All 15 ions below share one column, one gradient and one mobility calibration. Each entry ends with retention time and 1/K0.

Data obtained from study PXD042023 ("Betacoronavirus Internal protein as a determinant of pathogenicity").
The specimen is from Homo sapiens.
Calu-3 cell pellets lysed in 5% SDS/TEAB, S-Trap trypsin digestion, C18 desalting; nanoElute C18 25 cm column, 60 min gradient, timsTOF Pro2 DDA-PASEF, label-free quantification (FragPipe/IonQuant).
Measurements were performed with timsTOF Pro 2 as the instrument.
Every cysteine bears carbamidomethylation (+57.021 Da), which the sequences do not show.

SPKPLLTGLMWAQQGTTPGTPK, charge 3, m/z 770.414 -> 1/K0 1.046, RT 41.4 min
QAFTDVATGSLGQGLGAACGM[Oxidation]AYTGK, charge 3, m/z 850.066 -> 1/K0 1.093, RT 41.0 min
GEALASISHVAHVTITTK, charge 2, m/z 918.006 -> 1/K0 1.213, RT 32.0 min
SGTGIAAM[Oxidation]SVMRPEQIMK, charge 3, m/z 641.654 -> 1/K0 0.936, RT 32.4 min
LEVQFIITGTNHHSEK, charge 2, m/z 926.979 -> 1/K0 1.176, RT 30.9 min
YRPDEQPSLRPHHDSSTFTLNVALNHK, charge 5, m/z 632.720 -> 1/K0 0.914, RT 27.9 min
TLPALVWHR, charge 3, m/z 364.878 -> 1/K0 0.730, RT 33.4 min
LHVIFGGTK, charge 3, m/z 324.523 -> 1/K0 0.734, RT 22.4 min
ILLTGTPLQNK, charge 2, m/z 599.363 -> 1/K0 0.946, RT 35.0 min
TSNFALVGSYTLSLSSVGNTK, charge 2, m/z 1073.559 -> 1/K0 1.247, RT 46.7 min
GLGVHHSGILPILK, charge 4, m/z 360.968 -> 1/K0 0.754, RT 31.6 min
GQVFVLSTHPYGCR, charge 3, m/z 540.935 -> 1/K0 0.872, RT 30.7 min
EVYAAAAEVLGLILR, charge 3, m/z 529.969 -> 1/K0 0.880, RT 57.2 min
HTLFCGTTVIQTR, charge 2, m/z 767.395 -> 1/K0 1.042, RT 29.0 min
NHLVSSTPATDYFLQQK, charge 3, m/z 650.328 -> 1/K0 0.921, RT 34.1 min